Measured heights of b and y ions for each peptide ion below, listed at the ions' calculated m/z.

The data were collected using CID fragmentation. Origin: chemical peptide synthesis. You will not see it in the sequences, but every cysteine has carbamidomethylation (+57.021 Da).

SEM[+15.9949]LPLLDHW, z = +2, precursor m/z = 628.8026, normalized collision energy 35
<peaks>
205.097;2.7 [y1]
217.082;3.3 [b2]
342.156;2.9 [y2]
342.179;2.9 [y5²⁺]
364.117;23.4 [b3]
390.706;0.7 [y6²⁺]
447.248;0.2 [y7²⁺]
457.183;10.8 [y3]
477.201;21.7 [b4]
520.765;30.1 [y8²⁺]
526.758;4.6 [b9²⁺]
570.267;8.8 [y4]
574.254;2.4 [b5]
585.287;4.1 [y9²⁺]
683.351;3.0 [y5]
687.338;4.7 [b6]
780.404;100.0 [y6]
800.422;7.0 [b7]
893.488;21.2 [y7]
915.449;1.9 [b8]
1040.523;14.4 [y8]
1052.508;3.1 [b9]
1169.566;0.1 [y9]
</peaks>

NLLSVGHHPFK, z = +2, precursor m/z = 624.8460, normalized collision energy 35
<peaks>
228.134;18.1 [b2]
294.181;8.7 [y2]
333.180;0.6 [y5²⁺]
341.218;31.9 [b3]
361.203;1.5 [b7²⁺]
361.690;1.5 [y6²⁺]
391.234;64.8 [y3]
411.224;5.7 [y7²⁺]
428.250;7.8 [b4]
429.733;3.2 [b8²⁺]
454.741;7.4 [y8²⁺]
478.259;3.3 [b9²⁺]
511.283;60.8 [y9²⁺]
527.319;4.0 [b5]
528.293;18.6 [y4]
551.793;15.0 [b10²⁺]
567.825;19.7 [y10²⁺]
584.340;6.7 [b6]
665.352;15.7 [y5]
721.399;26.1 [b7]
722.373;66.6 [y6]
821.442;34.0 [y7]
858.458;79.3 [b8]
908.474;100.0 [y8]
955.511;3.5 [b9]
1021.558;43.4 [y9]
1102.579;9.8 [b10]
1134.642;0.3 [y10]
</peaks>

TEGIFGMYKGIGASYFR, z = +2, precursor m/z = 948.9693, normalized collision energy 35
<peaks>
288.119;4.7 [b3]
322.187;2.1 [y2]
401.203;6.3 [b4]
485.251;4.3 [y3]
499.775;3.2 [y9²⁺]
514.250;1.7 [b9²⁺]
548.271;3.4 [b5]
572.283;10.4 [y4]
581.306;4.0 [y10²⁺]
599.302;1.3 [b11²⁺]
605.293;3.7 [b6]
643.320;7.8 [y5]
646.826;5.9 [y11²⁺]
663.332;5.9 [b13²⁺]
675.337;6.7 [y12²⁺]
700.341;51.1 [y6]
736.333;4.1 [b7]
748.871;27.1 [y13²⁺]
788.379;2.5 [b15²⁺]
805.413;10.1 [y14²⁺]
813.425;26.2 [y7]
833.924;50.3 [y15²⁺]
870.447;100.0 [y8]
898.445;5.4 [y16²⁺]
899.397;8.1 [b8]
998.542;39.1 [y9]
1027.492;5.6 [b9]
1084.513;8.6 [b10]
1161.605;48.7 [y10]
1197.597;19.3 [b11]
1254.619;1.9 [b12]
1292.646;16.3 [y11]
1325.656;3.7 [b13]
1349.667;48.1 [y12]
1412.688;2.1 [b14]
1496.735;35.5 [y13]
1575.751;1.2 [b15]
1609.820;0.9 [y14]
1666.841;2.3 [y15]
1722.820;2.8 [b16]
</peaks>

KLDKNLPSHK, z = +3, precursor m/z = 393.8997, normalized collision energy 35
<peaks>
147.113;6.9 [y1]
179.110;0.7 [b3²⁺]
186.106;2.0 [y3²⁺]
234.632;10.6 [y4²⁺]
242.186;3.8 [b2]
243.158;3.3 [b4²⁺]
284.172;4.3 [y2]
291.174;11.4 [y5²⁺]
300.179;7.1 [b5²⁺]
348.195;28.2 [y6²⁺]
356.721;43.9 [b6²⁺]
357.213;43.9 [b3]
371.204;10.9 [y3]
405.248;1.9 [b7²⁺]
412.243;8.4 [y7²⁺]
468.257;67.5 [y4]
469.756;28.5 [y8²⁺]
485.308;11.2 [b4]
517.293;39.9 [b9²⁺]
526.298;100.0 [y9²⁺]
581.341;31.2 [y5]
599.351;2.7 [b5]
695.383;3.3 [y6]
712.435;3.1 [b6]
</peaks>

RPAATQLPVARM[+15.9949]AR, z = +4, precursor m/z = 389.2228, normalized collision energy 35
<peaks>
163.103;0.1 [b3²⁺]
175.119;0.8 [y1]
197.099;0.3 [y3²⁺]
198.621;0.3 [b4²⁺]
207.448;0.2 [y5³⁺]
240.471;1.7 [y6³⁺]
246.156;0.3 [y2]
249.145;5.1 [b5²⁺]
254.161;2.3 [b2]
272.822;14.0 [y7³⁺]
275.150;0.5 [y4²⁺]
310.517;1.7 [y8³⁺]
310.668;1.7 [y5²⁺]
313.174;5.5 [b6²⁺]
325.198;2.4 [b3]
353.203;3.4 [y9³⁺]
369.716;34.0 [b7²⁺]
393.191;0.1 [y3]
396.235;4.0 [b4]
408.729;100.0 [y7²⁺]
418.243;0.8 [b8²⁺]
434.243;2.4 [y12³⁺]
436.912;0.8 [b12³⁺]
460.591;0.9 [b13³⁺]
465.271;26.0 [y8²⁺]
466.594;4.9 [y13³⁺]
497.283;3.7 [b5]
503.296;0.3 [b10²⁺]
529.300;11.7 [y9²⁺]
549.293;0.2 [y4]
579.824;0.6 [y10²⁺]
581.346;0.3 [b11²⁺]
615.343;0.2 [y11²⁺]
620.330;0.1 [y5]
625.342;4.6 [b6]
654.864;0.1 [b12²⁺]
738.426;0.8 [b7]
816.451;0.1 [y7]
</peaks>

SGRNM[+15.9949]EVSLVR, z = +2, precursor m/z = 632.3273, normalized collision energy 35
<peaks>
274.187;8.5 [y2]
281.624;0.2 [b5²⁺]
287.190;1.0 [y5²⁺]
301.162;21.0 [b3]
346.145;1.5 [b6²⁺]
387.271;26.6 [y3]
395.679;2.8 [b7²⁺]
415.205;14.1 [b4]
425.229;2.1 [y7²⁺]
439.195;5.3 [b8²⁺]
474.303;40.7 [y4]
482.250;9.1 [y8²⁺]
495.737;6.4 [b9²⁺]
545.271;9.3 [b10²⁺]
560.301;9.8 [y9²⁺]
562.240;6.6 [b5]
573.372;100.0 [y5]
588.811;14.5 [y10²⁺]
691.283;46.1 [b6]
702.414;25.9 [y6]
790.351;20.6 [b7]
849.450;11.9 [y7]
877.383;13.0 [b8]
963.493;22.9 [y8]
990.467;27.4 [b9]
1089.536;56.2 [b10]
1119.594;0.7 [y9]
</peaks>

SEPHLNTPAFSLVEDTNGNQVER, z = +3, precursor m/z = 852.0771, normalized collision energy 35
<peaks>
304.162;20.2 [y2]
314.135;0.3 [b3]
390.188;0.4 [b7²⁺]
403.230;40.0 [y3]
438.714;1.2 [b8²⁺]
451.194;1.5 [b4]
459.225;3.3 [y8²⁺]
474.233;2.1 [b9²⁺]
516.739;2.1 [y9²⁺]
531.289;27.2 [y4]
547.767;7.8 [b10²⁺]
564.278;7.3 [b5]
581.260;14.7 [y10²⁺]
591.283;4.5 [b11²⁺]
630.794;22.9 [y11²⁺]
645.331;29.6 [y5]
647.825;48.1 [b12²⁺]
678.321;9.0 [b6]
687.336;8.7 [y12²⁺]
697.359;100.0 [b13²⁺]
702.353;75.8 [y6]
730.852;15.7 [y13²⁺]
761.880;62.8 [b14²⁺]
779.368;13.6 [b7]
804.387;6.2 [y14²⁺]
816.396;74.5 [y7]
819.394;88.0 [b15²⁺]
869.918;34.4 [b16²⁺]
876.421;0.3 [b8]
888.432;8.8 [y16²⁺]
917.444;55.1 [y8]
926.939;60.8 [b17²⁺]
938.955;9.6 [y17²⁺]
947.458;7.5 [b9]
955.450;30.7 [b18²⁺]
995.977;13.9 [y18²⁺]
1012.471;38.3 [b19²⁺]
1032.470;56.4 [y9]
1052.519;7.4 [y19²⁺]
1076.501;74.4 [b20²⁺]
1094.526;15.1 [b10]
1161.513;80.6 [y10]
1169.575;5.0 [y21²⁺]
1260.582;19.6 [y11]
1294.643;19.4 [b12]
1373.666;4.5 [y12]
1393.711;15.2 [b13]
1460.698;2.5 [y13]
1522.754;7.5 [b14]
1637.781;2.8 [b15]
1738.828;0.8 [b16]
</peaks>

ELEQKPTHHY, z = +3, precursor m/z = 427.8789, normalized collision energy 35
<peaks>
160.074;0.3 [y2²⁺]
182.081;10.3 [y1]
228.603;2.6 [y3²⁺]
243.134;6.9 [b2]
279.127;0.9 [y4²⁺]
314.669;2.7 [b5²⁺]
319.140;7.5 [y2]
327.653;27.8 [y5²⁺]
363.195;1.2 [b6²⁺]
372.177;1.9 [b3]
391.701;65.8 [y6²⁺]
455.730;100.0 [y7²⁺]
456.199;35.1 [y3]
482.248;10.5 [b8²⁺]
520.251;80.6 [y8²⁺]
550.778;19.1 [b9²⁺]
557.247;2.9 [y4]
628.330;0.8 [b5]
654.299;9.4 [y5]
782.394;0.2 [y6]
</peaks>

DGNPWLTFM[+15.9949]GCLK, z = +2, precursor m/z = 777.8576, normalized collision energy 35
<peaks>
260.197;2.2 [y2]
287.099;6.3 [b3]
384.151;2.3 [b4]
386.180;1.9 [y6²⁺]
420.228;4.3 [y3]
477.249;16.1 [y4]
493.246;1.6 [y8²⁺]
570.231;7.7 [b5]
586.286;2.7 [y9²⁺]
624.284;16.0 [y5]
634.812;100.0 [y10²⁺]
683.315;36.4 [b6]
691.833;8.2 [y11²⁺]
771.353;13.7 [y6]
784.362;1.1 [b7]
872.400;79.7 [y7]
931.431;5.4 [b8]
985.485;39.6 [y8]
1078.466;11.2 [b9]
1135.488;5.9 [b10]
1171.564;8.9 [y9]
1268.617;33.1 [y10]
1295.518;3.0 [b11]
1382.660;0.1 [y11]
1408.602;9.4 [b12]
</peaks>

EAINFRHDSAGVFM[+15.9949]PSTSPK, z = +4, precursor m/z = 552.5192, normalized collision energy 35
<peaks>
166.102;0.2 [y3²⁺]
201.087;0.7 [b2]
244.166;0.9 [y2]
260.142;0.1 [y5²⁺]
290.152;0.5 [b7³⁺]
308.669;17.4 [y6²⁺]
314.171;0.6 [b3]
331.198;0.9 [y3]
366.195;0.2 [b6²⁺]
381.184;0.9 [b10³⁺]
382.186;6.6 [y7²⁺]
400.191;0.1 [b11³⁺]
428.214;1.2 [b4]
432.245;3.7 [y4]
433.214;1.9 [b12³⁺]
455.721;7.7 [y8²⁺]
482.237;11.3 [b13³⁺]
492.238;2.9 [b8²⁺]
505.255;1.6 [y9²⁺]
519.277;13.5 [y5]
533.766;7.6 [y10²⁺]
563.600;0.9 [b15³⁺]
569.284;0.6 [y11²⁺]
571.273;1.8 [b10²⁺]
575.282;0.6 [b5]
592.611;4.0 [b16³⁺]
612.800;1.8 [y12²⁺]
616.330;100.0 [y6]
626.293;3.3 [b17³⁺]
649.318;32.9 [b12²⁺]
655.304;2.2 [b18³⁺]
669.663;1.4 [y18³⁺]
670.314;1.4 [y13²⁺]
687.655;1.1 [b19³⁺]
693.342;1.1 [y19³⁺]
722.852;91.9 [b13²⁺]
731.383;1.5 [b6]
763.365;2.7 [y7]
796.370;31.1 [b14²⁺]
868.442;0.1 [b7]
888.412;0.2 [b16²⁺]
890.428;0.2 [y16²⁺]
910.434;0.2 [y8]
938.936;0.1 [b17²⁺]
947.449;0.4 [y17²⁺]
982.452;0.1 [b18²⁺]
1066.524;0.1 [y10]
1141.538;0.1 [b10]
</peaks>